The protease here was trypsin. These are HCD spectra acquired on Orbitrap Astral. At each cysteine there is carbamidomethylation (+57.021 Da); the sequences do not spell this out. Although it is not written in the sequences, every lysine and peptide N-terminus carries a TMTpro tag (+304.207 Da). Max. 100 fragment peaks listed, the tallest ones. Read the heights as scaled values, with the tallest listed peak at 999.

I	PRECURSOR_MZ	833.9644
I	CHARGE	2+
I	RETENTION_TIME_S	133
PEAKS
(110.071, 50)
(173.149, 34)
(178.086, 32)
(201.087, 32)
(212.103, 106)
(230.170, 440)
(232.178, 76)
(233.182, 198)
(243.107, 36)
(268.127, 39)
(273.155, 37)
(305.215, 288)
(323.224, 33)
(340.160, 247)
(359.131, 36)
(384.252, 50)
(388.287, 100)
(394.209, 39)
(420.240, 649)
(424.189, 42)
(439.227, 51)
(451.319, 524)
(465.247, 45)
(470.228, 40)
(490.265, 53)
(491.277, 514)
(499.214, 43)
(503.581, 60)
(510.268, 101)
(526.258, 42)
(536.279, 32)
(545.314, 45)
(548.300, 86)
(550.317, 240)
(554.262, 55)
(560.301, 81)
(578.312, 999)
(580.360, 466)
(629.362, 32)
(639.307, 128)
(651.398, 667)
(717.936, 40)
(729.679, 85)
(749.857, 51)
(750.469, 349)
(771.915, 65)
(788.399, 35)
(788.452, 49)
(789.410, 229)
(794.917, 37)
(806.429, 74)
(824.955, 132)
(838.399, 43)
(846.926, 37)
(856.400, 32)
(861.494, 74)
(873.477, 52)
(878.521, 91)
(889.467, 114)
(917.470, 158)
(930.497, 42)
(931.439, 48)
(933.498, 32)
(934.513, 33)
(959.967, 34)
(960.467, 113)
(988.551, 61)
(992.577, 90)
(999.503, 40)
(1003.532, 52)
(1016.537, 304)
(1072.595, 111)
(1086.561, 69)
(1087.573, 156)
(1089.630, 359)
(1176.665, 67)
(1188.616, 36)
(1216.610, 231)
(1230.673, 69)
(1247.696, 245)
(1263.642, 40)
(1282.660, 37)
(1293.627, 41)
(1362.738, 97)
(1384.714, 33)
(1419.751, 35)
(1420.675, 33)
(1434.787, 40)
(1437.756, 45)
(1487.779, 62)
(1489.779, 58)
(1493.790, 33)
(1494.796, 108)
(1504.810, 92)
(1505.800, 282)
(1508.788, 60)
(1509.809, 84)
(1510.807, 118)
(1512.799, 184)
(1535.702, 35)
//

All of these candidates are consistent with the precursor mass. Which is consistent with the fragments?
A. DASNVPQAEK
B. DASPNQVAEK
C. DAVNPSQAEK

B.

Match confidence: 99%
What each peak is: 201.087 = int. AE, 212.103 = int. PN, 243.107 = int. NQ, 305.215 = intact tag, 340.160 = int. PNQ, 420.240 = b1, 439.227 = int. PNQV, 451.319 = y1, 491.277 = b2, 510.268 = int. PNQVA, 545.314 = y7²⁺, 550.317 = a3, 560.301 = b3-H2O, 578.312 = b3, 580.360 = y2, 639.307 = int. PNQVAE, 651.398 = y3, 750.469 = y4, 789.410 = b5, 824.955 = prec-H2O²⁺, 861.494 = y5-NH3, 878.521 = y5, 889.467 = a6, 917.470 = b6, 992.577 = y6, 999.503 = b7-NH3, 1016.537 = b7, 1072.595 = y7-NH3, 1087.573 = b8, 1089.630 = y7, 1176.665 = y8, 1188.616 = a9, 1216.610 = b9, 1230.673 = y9-NH3, 1247.696 = y9